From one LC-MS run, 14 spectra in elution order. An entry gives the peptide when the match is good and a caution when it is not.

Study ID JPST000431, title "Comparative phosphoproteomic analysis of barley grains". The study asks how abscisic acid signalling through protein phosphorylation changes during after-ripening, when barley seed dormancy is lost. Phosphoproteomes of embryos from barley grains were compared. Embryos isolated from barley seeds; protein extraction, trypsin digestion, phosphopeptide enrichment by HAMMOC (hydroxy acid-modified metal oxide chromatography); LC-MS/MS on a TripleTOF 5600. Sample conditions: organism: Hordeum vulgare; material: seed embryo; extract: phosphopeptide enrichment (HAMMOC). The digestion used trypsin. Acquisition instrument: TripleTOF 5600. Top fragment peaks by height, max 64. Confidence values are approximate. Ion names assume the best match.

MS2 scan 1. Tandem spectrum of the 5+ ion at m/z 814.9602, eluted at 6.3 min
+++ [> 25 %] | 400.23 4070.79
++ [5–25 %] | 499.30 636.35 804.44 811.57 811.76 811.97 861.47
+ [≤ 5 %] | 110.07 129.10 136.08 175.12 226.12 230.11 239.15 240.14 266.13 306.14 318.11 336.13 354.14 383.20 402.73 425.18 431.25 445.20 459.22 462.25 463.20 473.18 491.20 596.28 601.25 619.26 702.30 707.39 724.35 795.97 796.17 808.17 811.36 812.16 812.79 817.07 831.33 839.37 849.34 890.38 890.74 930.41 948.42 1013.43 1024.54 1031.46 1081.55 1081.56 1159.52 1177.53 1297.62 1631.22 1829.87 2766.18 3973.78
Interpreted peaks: y1 +R (175.12); y3 +PQ (400.23); y4 +V (499.30); y5 +H (636.35); y6 +A (707.39); y7 +P (804.44); y7^2 (402.73); y8 +G (861.47); y8^2 (431.25); y9 +Y (1024.54); y10 +G (1081.55); y12 +SE (1297.62); y23^3 (890.38); y24 +P (2766.18); b3 +ESH (354.14); b4 +H (491.20); b5 +Q (619.26); b7 +TE (849.34); b7^2 (425.18); b8 +V (948.42); b10 +TQ (1177.53); y3-NH3 (383.20); b3-H2O (336.13); b4-H2O (473.18); b5-H2O (601.25); b6-H2O (702.30); b7-H2O (831.33); b8-H2O (930.41); b9-H2O (1031.46); b10-H2O (1159.52); a4 (463.20); precursor-H2O^5 (811.36); precursor-NH3^5 (811.57); internal PQ (226.12); internal QT (230.11); internal HQ (266.13); internal PVFD (459.22); internal PVFDH (596.28); imm H (110.07); imm Y (136.08)
Peptide candidates:
1) ESHHQTEVTQKPVFDHQDS[Phospho]FSNDSEGYGPAHVPQR, probability 45%
2) ESHHQTEVTQKPVFDHQDSFS[Phospho]NDSEGYGPAHVPQR, probability 40%
3) ESHHQTEVT[Phospho]QKPVFDHQDSFSNDSEGYGPAHVPQR, probability 5%
Localization is not certain.

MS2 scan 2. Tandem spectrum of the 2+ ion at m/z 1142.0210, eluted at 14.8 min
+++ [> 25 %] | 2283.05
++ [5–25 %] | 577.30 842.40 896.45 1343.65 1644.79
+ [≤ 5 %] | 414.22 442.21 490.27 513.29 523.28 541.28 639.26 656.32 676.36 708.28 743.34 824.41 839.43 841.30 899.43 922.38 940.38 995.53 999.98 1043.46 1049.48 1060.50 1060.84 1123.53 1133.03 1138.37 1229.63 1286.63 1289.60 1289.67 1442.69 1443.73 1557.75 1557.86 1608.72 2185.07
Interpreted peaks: y5 (490.27); y6 +S (577.30); y7 +V (676.36); y8 +Y (839.43); y9 +G (896.45); y10 +V (995.53); y12 +SF (1229.63); y13 +G (1286.63); y14 +G (1343.65); y16 +DV (1557.75); y17 +S (1644.79); b5 (639.26); b7 +SD (841.30); b8 +V (940.38); y20-H3PO4^2 (999.98); b4-H3PO4 (442.21); b5-H3PO4 (541.28); b6-H2O (708.28); b7-H3PO4 (743.34); b8-H3PO4 (842.40); b8-H2O (922.38); b9-H3PO4 (899.43); b11-H3PO4 (1043.46); b13-H3PO4 (1289.60); precursor-H2O^2 (1133.03); precursor (2283.05)
Peptide candidates:
1) SVS[Phospho]WVSDVGGSFVGYVSGGQTK, probability 85%
2) S[Phospho]VSWVSDVGGSFVGYVSGGQTK, probability 15%
Localization is not certain.

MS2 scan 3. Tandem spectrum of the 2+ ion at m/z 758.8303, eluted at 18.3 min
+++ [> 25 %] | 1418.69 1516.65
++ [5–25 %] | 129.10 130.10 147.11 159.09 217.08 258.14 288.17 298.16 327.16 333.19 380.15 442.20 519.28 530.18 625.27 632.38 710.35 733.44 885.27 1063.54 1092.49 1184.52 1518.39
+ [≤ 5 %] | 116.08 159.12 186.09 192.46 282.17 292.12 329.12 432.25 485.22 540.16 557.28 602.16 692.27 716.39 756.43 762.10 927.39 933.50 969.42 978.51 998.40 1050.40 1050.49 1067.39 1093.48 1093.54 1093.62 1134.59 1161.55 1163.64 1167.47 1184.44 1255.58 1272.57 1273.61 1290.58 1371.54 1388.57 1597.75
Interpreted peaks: y1 +K (147.11); y2 +W (333.19); y3 +V (432.25); y4 +S (519.28); y5 +L (632.38); y9 (1092.49); y11 +ES[Phospho] (1388.57); b2 +KE (258.14); b4 +S[Phospho]D (540.16); b7 +DET (885.27); b10 +LSV (1184.44); y6-NH3 (716.39); y10-H3PO4 (1161.55); y11-H3PO4 (1290.58); y11-NH3 (1371.54); b3-H3PO4 (327.16); b4-H3PO4 (442.20); b9-H2O (1067.39); b10-NH3 (1167.47); b11-H3PO4 (1272.57); precursor (1516.65); imm W (159.09)
Peptide candidates:
1) KES[Phospho]DDETLSVWK, probability 98%

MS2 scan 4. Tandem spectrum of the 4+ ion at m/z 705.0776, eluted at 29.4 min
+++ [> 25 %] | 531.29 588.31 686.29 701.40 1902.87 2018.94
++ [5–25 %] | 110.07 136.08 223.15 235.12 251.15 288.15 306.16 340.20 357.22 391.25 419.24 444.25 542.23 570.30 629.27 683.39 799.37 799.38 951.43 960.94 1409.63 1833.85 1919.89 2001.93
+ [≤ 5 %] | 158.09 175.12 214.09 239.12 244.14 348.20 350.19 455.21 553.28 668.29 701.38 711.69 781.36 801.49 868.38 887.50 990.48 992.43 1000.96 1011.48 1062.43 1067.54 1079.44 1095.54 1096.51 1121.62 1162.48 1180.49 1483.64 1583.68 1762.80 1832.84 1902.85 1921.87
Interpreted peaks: y1 +R (175.12); y3 +LS[Phospho] (455.21); y4 +S (542.23); y5 +S (629.27); y6 +G (686.29); y7 +I (799.37); b3 +APH (306.16); b4 +L (419.24); b17 (1832.84); b18 +S (1919.89); b19 +V (2018.94); y1-NH3 (158.09); y2-H3PO4 (244.14); y3-H3PO4 (357.22); y4-H3PO4 (444.25); y5-H3PO4 (531.29); y6-H3PO4 (588.31); y6-H2O (668.29); y7-H3PO4 (701.40); y7-H2O (781.36); y9-H3PO4 (887.50); y11-H3PO4 (1121.62); b3-H2O (288.15); b18-NH3 (1902.85); b18-H2O^2 (951.43); b19-NH3 (2001.93); b19-H2O^2 (1000.96); a4 (391.25); internal PH (235.12); internal PHL (348.20); imm H (110.07); imm Y (136.08); b17 iso1 (1833.85)
Peptide candidates:
1) APHLPGNQNNESTHTYASVIGSSLS[Phospho]R, probability 90%

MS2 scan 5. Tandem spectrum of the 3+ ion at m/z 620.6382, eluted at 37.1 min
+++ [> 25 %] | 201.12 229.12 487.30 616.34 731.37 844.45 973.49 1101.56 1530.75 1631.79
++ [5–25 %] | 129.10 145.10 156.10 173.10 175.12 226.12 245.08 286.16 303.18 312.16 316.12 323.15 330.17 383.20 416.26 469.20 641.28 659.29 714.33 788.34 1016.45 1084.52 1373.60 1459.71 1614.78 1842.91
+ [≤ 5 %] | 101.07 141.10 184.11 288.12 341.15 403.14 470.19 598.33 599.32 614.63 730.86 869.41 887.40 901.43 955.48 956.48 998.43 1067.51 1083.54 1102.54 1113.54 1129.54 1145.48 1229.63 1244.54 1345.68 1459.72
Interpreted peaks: y1 +R (175.12); y2 +Q (303.18); y3 +L (416.26); y4 +A (487.30); y5 +E (616.34); y6 +D (731.37); y7 +L (844.45); y8 +E (973.49); y9 +Q (1101.56); y10 +K (1229.63); y12 +DD (1459.71); y13 +A (1530.75); y14 +T (1631.79); b2 +DI (229.12); b3 +T (330.17); b8 (887.40); b9 +E (1016.45); b10 +L (1129.54); b12 +DE (1373.60); y2-NH3 (286.16); y5-H2O (598.33); y5-NH3 (599.32); y6-NH3 (714.33); y8-H2O (955.48); y8-NH3 (956.48); y9-H2O (1083.54); y9-NH3 (1084.52); y14-NH3 (1614.78); b3-H2O (312.16); b4-H2O (383.20); b8-H2O (869.41); b9-H2O (998.43); a2 (201.12); precursor-H2O^3 (614.63); internal DE (245.08); internal TAD (288.12); internal TADD (403.14)
Peptide candidates:
1) DITADDKQELDEALQR, probability 99%

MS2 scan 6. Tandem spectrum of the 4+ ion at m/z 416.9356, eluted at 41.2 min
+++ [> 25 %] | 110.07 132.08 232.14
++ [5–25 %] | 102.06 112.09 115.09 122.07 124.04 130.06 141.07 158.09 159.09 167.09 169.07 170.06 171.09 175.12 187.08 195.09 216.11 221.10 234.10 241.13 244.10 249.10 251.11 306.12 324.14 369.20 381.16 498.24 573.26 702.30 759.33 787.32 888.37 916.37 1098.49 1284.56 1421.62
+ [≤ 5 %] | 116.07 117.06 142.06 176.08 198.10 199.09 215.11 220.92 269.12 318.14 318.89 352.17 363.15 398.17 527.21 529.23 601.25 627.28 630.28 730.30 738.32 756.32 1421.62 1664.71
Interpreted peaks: y1 +R (175.12); y2 +G (232.14); y3 +H (369.20); y4 +E (498.24); y5 +E (627.28); y6 +E (756.32); y9 +GER (1098.49); y11 +GE (1284.56); y12 +H (1421.62); y1-NH3 (158.09); y2-NH3 (215.11); y3-NH3 (352.17); y6-H2O (738.32); y12-H2O^2 (702.30); b3-H2O (363.15); a2 (216.11); precursor (1664.71); internal HG-CO (167.09); internal HG (195.09); imm E (102.06); imm H (110.07); imm R-NH3 (112.09)
Peptide candidates:
1) GWHGEGEREEEHGR, probability 99%

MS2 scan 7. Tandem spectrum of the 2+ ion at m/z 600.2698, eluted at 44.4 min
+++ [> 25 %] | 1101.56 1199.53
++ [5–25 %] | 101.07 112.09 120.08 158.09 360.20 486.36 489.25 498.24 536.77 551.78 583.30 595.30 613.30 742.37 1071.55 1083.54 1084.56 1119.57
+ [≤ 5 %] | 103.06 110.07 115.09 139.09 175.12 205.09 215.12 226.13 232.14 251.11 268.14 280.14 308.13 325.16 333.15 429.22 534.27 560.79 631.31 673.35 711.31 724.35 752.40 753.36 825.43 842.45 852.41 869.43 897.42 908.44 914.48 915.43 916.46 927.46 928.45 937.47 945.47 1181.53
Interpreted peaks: y1 +R (175.12); y2 +G (232.14); y4 +GA (360.20); b2 +FG (205.09); b3 +Q (333.15); b4 +R (489.25); b6 +PS (673.35); y1-NH3 (158.09); y5-H3PO4 (429.22); y7-H3PO4 (613.30); b7-H3PO4 (742.37); b10-H3PO4 (927.46); precursor (1199.53); imm F (120.08)
Peptide candidates:
1) FGQRPSS[Phospho]GAGR, probability 85%
2) FGQRPS[Phospho]SGAGR, probability 15%
Localization is not certain.

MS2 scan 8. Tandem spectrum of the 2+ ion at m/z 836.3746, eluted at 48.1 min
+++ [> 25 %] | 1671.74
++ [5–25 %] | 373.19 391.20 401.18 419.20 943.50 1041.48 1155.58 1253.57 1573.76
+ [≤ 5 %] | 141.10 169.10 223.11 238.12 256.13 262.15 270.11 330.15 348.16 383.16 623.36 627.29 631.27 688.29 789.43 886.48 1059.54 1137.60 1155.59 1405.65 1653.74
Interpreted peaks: y2 +SR (262.15); y5 +LTF (623.36); y9 (1041.48); y11 +PD (1253.57); y11^2 (627.29); b2 +AP (169.10); b3 +S (256.13); b4 +Y (419.20); b6 +PD (631.27); b7 +G (688.29); y7-H3PO4 (789.43); y8-H3PO4 (886.48); y9-H3PO4 (943.50); y11-H3PO4 (1155.58); y13-H3PO4 (1405.65); b3-H2O (238.12); b4-H2O (401.18); a2 (141.10); a4 (391.20); precursor (1671.74); internal PSY (348.16)
Peptide candidates:
1) APSYPDGPPS[Phospho]LTFSR, probability 95%

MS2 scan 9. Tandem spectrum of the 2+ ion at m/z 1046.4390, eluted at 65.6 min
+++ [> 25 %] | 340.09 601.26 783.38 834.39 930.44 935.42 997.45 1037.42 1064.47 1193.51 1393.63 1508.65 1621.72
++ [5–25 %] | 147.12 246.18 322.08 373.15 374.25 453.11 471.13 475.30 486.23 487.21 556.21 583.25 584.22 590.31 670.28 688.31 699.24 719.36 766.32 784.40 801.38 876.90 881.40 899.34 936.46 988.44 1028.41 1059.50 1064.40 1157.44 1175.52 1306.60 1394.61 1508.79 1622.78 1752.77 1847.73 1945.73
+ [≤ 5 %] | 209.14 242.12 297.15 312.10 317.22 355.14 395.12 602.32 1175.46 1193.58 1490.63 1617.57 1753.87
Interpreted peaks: y2 +VK (246.18); y3 +A (317.22); y4 +G (374.25); y5 +T (475.30); y6 +D (590.31); y7 +E (719.36); y8 +D (834.39); y9 +T (935.42); y10 +E (1064.47); y11 +E (1193.51); y12 +I (1306.60); y13 +S (1393.63); y14 +D (1508.65); y15 +L (1621.72); y16 +M (1752.77); y16^2 (876.90); b3 +S[Phospho]AT (340.09); b4 +M (471.13); b5 +L (584.22); b6 +D (699.24); b9 +SIE (1028.41); b10 +E (1157.44); b14 (1617.57); b18 (1945.73); y11-H2O (1175.52); y14-H2O (1490.63); b3-H2O (322.08); b4-H3PO4 (373.15); b4-H2O (453.11); b5-H3PO4 (486.23); b6-H3PO4 (601.26); b7-H3PO4 (688.31); b8-H3PO4 (801.38); b9-H3PO4 (930.44); a3 (312.10); precursor-H3PO4^2 (997.45); precursor-H2O^2 (1037.42)
Peptide candidates:
1) S[Phospho]ATMLDSIEETDEDTGAVK, probability 98%

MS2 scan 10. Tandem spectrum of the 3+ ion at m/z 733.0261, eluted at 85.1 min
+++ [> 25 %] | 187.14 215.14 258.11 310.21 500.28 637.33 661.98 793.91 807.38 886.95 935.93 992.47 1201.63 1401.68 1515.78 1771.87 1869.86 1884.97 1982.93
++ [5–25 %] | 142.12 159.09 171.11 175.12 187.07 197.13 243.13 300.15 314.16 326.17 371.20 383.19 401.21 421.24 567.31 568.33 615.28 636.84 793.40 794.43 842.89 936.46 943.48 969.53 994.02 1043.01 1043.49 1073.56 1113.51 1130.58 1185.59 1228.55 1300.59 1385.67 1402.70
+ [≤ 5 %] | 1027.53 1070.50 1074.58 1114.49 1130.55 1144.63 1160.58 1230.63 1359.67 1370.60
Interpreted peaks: y1 +R (175.12); y4 +PVE (500.28); y8^2 (421.24); y11 +GYS[Phospho] (1228.55); y13 +AA (1370.60); y18 (1869.86); y19 +I (1982.93); b2 +IT (215.14); b10 (969.53); y10-H3PO4 (1073.56); y11-H3PO4 (1130.58); y12-H3PO4 (1201.63); y14-H3PO4 (1401.68); y16-H3PO4^2 (793.40); y18-H3PO4 (1771.87); y19-H3PO4 (1884.97); b2-H2O (197.13); b3-H2O (310.21); b6-H2O (567.31); a2 (187.14); internal GE (187.07); internal LE (243.13); internal PVE (326.17); internal TIGE (401.21)
Peptide candidates:
1) ITIGEALEAAGYS[Phospho]AGGRPVER, probability 99%

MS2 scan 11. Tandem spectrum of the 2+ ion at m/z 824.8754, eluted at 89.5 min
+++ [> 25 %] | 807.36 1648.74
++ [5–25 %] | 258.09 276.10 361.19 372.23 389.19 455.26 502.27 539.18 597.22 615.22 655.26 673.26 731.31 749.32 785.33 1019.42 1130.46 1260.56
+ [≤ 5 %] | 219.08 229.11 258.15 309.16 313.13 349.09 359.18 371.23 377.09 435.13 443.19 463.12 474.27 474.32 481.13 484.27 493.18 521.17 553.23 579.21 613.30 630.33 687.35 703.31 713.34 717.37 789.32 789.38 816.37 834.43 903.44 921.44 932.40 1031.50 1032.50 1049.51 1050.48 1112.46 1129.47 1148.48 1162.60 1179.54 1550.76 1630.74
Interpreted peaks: y3 +PQK (372.23); y6 +TMT[Phospho] (785.33); y7 +F (932.40); y8 +S (1019.42); y10 +LQ (1260.56); b2 +MS (219.08); b3 +G (276.10); b4 +L (389.19); b5 +L (502.27); b6 +Q (630.33); b7 +S (717.37); y4-H3PO4 (455.26); y6-H3PO4 (687.35); y7-H3PO4 (834.43); y8-H3PO4 (921.44); y9-H3PO4 (1049.51); y9-H2O (1129.47); y9-NH3 (1130.46); y10-H3PO4 (1162.60); b3-H2O (258.09); b6-NH3 (613.30); b11-H3PO4 (1179.54); a4 (361.19); a5 (474.27); precursor-NH3^2 (816.37); precursor (1648.74); internal SGLL (371.23)
Peptide candidates:
1) MSGLLQSFTMT[Phospho]PQK, probability 95%

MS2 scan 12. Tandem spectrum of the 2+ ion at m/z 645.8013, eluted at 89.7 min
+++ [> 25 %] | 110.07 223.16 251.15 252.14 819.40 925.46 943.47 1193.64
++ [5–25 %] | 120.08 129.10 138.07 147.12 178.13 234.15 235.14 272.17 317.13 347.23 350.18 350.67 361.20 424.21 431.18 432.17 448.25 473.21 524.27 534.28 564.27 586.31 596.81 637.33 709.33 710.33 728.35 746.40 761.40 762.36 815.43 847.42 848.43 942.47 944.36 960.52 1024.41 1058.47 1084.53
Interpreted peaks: y2 +SK (234.15); y3 +L (347.23); b2 +HI (251.15); b7 (944.36); y8-H3PO4 (942.47); b3-H2O (361.20); a2 (223.16); precursor-H3PO4^2 (596.81); imm H (110.07); imm F (120.08)
Peptide candidates:
1) HIQS[Phospho]HNFLSK, probability 90%

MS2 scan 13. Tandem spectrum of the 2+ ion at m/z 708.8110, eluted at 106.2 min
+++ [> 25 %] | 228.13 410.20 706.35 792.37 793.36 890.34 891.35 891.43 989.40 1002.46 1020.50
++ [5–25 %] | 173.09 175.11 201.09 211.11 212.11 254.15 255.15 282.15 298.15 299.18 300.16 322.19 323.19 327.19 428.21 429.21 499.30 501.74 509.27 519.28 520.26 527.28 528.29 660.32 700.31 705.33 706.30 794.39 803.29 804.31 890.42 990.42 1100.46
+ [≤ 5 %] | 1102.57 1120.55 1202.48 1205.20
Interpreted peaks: y2 +FR (322.19); y7 (890.34); y8 +V (989.40); b2 +EA (201.09); b3 +V (300.16); b4 +Q (428.21); b5 +V (527.28); y4-H3PO4 (519.28); y6-H3PO4 (705.33); y7-H3PO4 (792.37); y8-H3PO4 (891.43); y9-NH3 (1100.46); b3-H2O (282.15); b4-H2O (410.20); b5-H2O (509.27); a2 (173.09); precursor-NH3^2 (700.31); internal VQ (228.13)
Peptide candidates:
1) EAVQVSGEQS[Phospho]FR, probability 98%

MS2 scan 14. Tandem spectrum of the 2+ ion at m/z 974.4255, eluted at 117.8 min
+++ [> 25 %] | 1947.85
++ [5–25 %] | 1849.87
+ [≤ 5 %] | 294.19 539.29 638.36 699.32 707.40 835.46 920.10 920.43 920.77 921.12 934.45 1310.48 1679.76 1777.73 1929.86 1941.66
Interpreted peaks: y2 +FK (294.19); y6 (699.32); y11 (1310.48); y15 (1777.73); b6 (638.36); y15-H3PO4 (1679.76); b8-H3PO4 (835.46); precursor (1947.85)
Peptide candidates:
1) AVPRVDS[Phospho]QGQMC[Carbamidomethyl]GSTFK, probability 85%
2) something unlisted, probability 15%